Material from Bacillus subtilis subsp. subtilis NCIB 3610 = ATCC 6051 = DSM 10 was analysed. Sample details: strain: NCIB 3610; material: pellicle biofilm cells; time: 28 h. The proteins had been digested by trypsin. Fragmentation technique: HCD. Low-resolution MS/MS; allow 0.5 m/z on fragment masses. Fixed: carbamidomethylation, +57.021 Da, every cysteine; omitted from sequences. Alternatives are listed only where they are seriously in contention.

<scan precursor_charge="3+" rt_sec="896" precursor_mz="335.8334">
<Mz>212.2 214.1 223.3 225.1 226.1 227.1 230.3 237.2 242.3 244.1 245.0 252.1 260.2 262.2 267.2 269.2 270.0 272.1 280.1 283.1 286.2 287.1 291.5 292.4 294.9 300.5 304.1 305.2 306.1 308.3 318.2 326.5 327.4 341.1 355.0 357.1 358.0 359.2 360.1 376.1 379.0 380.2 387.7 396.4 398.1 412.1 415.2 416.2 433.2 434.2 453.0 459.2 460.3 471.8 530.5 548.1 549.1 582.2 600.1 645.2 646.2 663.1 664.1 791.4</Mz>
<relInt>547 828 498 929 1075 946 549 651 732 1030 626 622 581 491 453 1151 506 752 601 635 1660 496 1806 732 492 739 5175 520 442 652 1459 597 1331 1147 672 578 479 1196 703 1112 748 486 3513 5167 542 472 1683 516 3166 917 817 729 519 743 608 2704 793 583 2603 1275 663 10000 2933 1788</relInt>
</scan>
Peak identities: 304.1 y2 +ER, 433.2 y3 +E, 548.1 y4 +D, 663.1 y5 +D, 791.4 y6 +K, 396.4 y6 2+, 453.0 y7 2+ +I, 286.2 y2-H2O, 415.2 y3-H2O, 434.2 y3 13C, 549.1 y4 13C, 664.1 y5 13C
Shortlist:
1) TIKDDEER (prob. 99%)
PTMs: none
Monoisotopic mass: 1004.4775 Da
Precursor mass error: +0.9 ppm
Bond coverage: 6 of 7
Source protein: Uncharacterized lipoprotein YjhA (yjhA, O34725)
Order not fixed by the main ion series: E7-R8